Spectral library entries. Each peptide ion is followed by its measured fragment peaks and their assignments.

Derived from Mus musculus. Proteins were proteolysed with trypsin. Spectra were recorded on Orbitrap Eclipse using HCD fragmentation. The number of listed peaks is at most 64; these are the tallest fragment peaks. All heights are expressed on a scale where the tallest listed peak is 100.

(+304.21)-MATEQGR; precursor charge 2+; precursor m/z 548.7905
112.0868/24.6 "Imm-R-NH3"
113.0708/9.6
115.0864/27.3
116.0704/36.2
155.0813/18.2 "internal AT-H2O"
158.0923/95.6 "y1-NH3"
168.0767/19.5
169.0607/8.4
172.1078/19.9
173.0920/15.3 "internal AT"
174.0737/10.3
175.1188/100.0 "y1"
176.0867/11.7
181.5929/8.4
181.5994/38.1
185.1033/15.2
186.0871/15.0 "internal QG"
187.0712/9.4
199.1206/13.2
203.0848/10.9
203.1023/16.8 "internal TE-CO"
205.1408/8.6
213.0870/14.5 "internal TE-H2O"
215.1140/34.2 "y2-NH3"
230.1700/13.3
231.0974/27.9 "internal TE"
232.1404/40.7 "y2"
240.0979/35.2 "internal EQ-H2O"
241.0818/8.5
256.1291/9.6
258.1084/20.5 "internal EQ"
270.1578/10.7
275.1676/9.9
282.1560/19.4
283.1405/10.0
284.1239/31.2 "internal ATE-H2O"
297.1193/16.3
301.1507/11.4
302.1345/15.2 "internal ATE"
305.2143/30.7 "tag ion"
325.1617/28.0
326.1458/29.4
342.1888/9.1 "y3-H2O"
343.1724/25.5 "y3-NH3"
359.1558/11.2 "internal TEQ"
360.1990/76.1 "y3"
408.2602/20.3 "a1"
430.1932/9.1 "internal ATEQ"
436.2548/63.0 "b1"
489.2412/16.8 "y4"
507.2918/38.9 "b2"
564.3118/10.3
590.2892/12.5 "y5"
590.3286/15.2 "b3-H2O"
608.3384/18.4 "b3"
644.2985/9.7 "y6-NH3"
661.3262/13.6 "y6"
918.4109/11.4
922.4260/12.6
924.4308/11.4
935.4383/23.0
936.4364/26.4
939.4491/25.4
941.4547/23.6
P(correct): 0.99

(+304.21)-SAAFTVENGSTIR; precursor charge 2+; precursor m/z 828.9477
120.0805/12.5 "Imm-F"
158.0922/11.5 "y1-NH3"
175.1133/5.5
175.1186/66.0 "y1"
181.5964/58.4
181.6030/7.2
187.1437/7.1
226.0819/6.0
230.1700/17.4
232.1769/5.3
233.1798/6.6
271.1760/10.6 "y2-NH3"
288.2024/12.6 "y2"
305.2141/18.0 "tag ion"
325.1139/7.9
364.2509/7.1 "a1"
372.2231/5.5 "y3-NH3"
373.1856/8.2
382.7165/8.9
389.2507/6.4 "y3"
392.2460/36.5 "b1"
435.1609/6.5
435.2881/5.2 "a2"
453.1726/6.2
463.2829/23.2 "b2"
472.2539/5.2
476.2816/8.3 "y4"
506.3246/6.1 "a3"
533.3038/13.5 "y5"
534.3199/38.9 "b3"
591.3117/5.3
630.3198/13.2 "y6-NH3"
647.3461/61.0 "y6"
653.3948/9.7 "a4"
681.3879/36.2 "b4"
738.4075/6.7
764.4271/12.3 "b5-H2O"
776.3876/13.4 "y7"
782.4359/29.8 "b5"
806.9358/8.2
863.4917/12.3 "b6-H2O"
875.4576/12.4 "y8"
881.5028/10.7 "b6"
976.5050/16.8 "y9"
1010.5464/13.2 "b7"
1123.5739/20.7 "y10"
1194.6061/17.0 "y11"
1265.6455/25.0 "y12"
1352.6787/10.5
1409.6964/9.1
1427.7213/17.5
1452.7234/9.0
1455.7335/14.1
1466.7284/7.5
1477.7297/10.7
1478.7305/13.3
1479.7217/14.3
1481.7473/11.1
1482.7408/24.7
1484.7455/15.6
1495.7482/60.1
1496.7478/100.0
1499.7600/76.4
1500.7609/89.6
P(correct): 0.99

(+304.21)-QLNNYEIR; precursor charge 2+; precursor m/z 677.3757
110.0711/7.1
136.0755/44.3 "Imm-Y"
156.1131/8.0
158.0922/15.6 "y1-NH3"
175.1188/86.6 "y1"
181.5983/34.5
228.1341/7.3
229.0930/8.7
230.1701/21.3
233.1801/14.8
271.1761/12.4 "y2-NH3"
278.1135/6.1
288.2030/98.9 "y2"
293.1133/10.1
305.2144/23.8 "tag ion"
342.1778/6.5 "internal LNN"
387.7250/9.0
392.1564/6.7 "internal NNY"
403.2118/5.7
405.2779/11.4 "a1"
407.1565/6.9 "internal NYE"
417.2454/6.9 "y3"
433.2729/50.1 "b1"
434.2572/11.5
451.3200/33.4
469.2570/7.3
504.2602/17.8
506.2593/7.9
521.1992/9.7 "internal NNYE"
546.3572/16.4 "b2"
564.2946/10.0
564.4041/6.9
580.3086/16.5 "y4"
660.4000/19.5 "b3"
691.3580/11.5
694.3513/8.2 "y5"
735.3474/8.3
757.4174/6.0 "b4-NH3"
774.4429/37.6 "b4"
790.4280/6.8
791.3688/15.0 "y6-NH3"
804.3693/6.7
808.3947/13.0 "y6"
867.3845/6.7
895.3788/10.7
909.5118/7.2 "a5"
921.4786/20.1 "y7"
937.5071/11.4 "b5"
1049.5299/12.2 "b6-NH3"
1066.5491/17.8 "b6"
1124.5826/14.1
1175.5842/17.7
1176.5844/18.9
1178.5925/7.6
1179.5945/13.9
1181.6005/17.5
1192.6086/66.1
1193.6082/99.0
1196.6188/68.9
1197.6217/77.3
1198.6268/100.0
1221.6045/6.2
1222.6072/7.6
1227.6195/6.9
P(correct): 0.99

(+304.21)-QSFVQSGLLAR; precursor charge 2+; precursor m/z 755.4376
110.0712/6.1
120.0806/7.8 "Imm-F"
158.0922/7.7 "y1-NH3"
175.1188/46.8 "y1"
181.5943/9.1
181.6011/11.3
229.1294/9.0 "y2-NH3"
230.1701/17.6
232.1768/5.0
233.1800/9.5
235.1077/4.0
246.1559/6.5 "y2"
258.1446/6.2 "internal SGL"
305.2142/24.6 "tag ion"
323.2249/4.1
342.2130/6.5 "y3-NH3"
359.2399/5.8 "y3"
369.1768/4.3
383.7243/4.0
386.2033/4.2 "internal QSGL"
405.2778/11.9 "a1"
406.2617/15.6
420.2405/6.0
433.2729/27.3 "b1"
451.3195/14.2
457.2188/7.0
482.2620/7.8
510.7750/6.5
519.3456/9.1
520.3044/12.4 "b2"
529.3451/8.0 "y5"
590.3832/8.3
616.3768/11.3 "y6"
632.3943/5.0
639.3777/7.0 "a3"
649.3628/5.3 "b3-H2O"
667.3729/29.9 "b3"
727.4097/5.1 "y7-NH3"
744.4355/11.4 "y7"
746.4313/3.7 "precursor-H2O^2"
766.4411/25.1 "b4"
843.5043/10.4 "y8"
894.4988/10.2 "b5"
990.5715/10.4 "y9"
1038.5527/18.3 "b7"
1077.6029/31.9 "y10"
1123.6414/4.5 "a8"
1151.6361/8.2 "b8"
1205.6609/9.9
1277.6940/7.4
1280.7046/18.1
1319.7188/4.1
1331.7111/11.3
1332.7040/11.5
1334.7238/5.8
1335.7234/10.4
1337.7256/16.8
1348.7306/45.2
1349.7301/100.0
1352.7407/64.0
1354.7484/80.5
1377.7263/4.4
1381.7399/4.7
1383.7465/4.1
P(correct): 0.99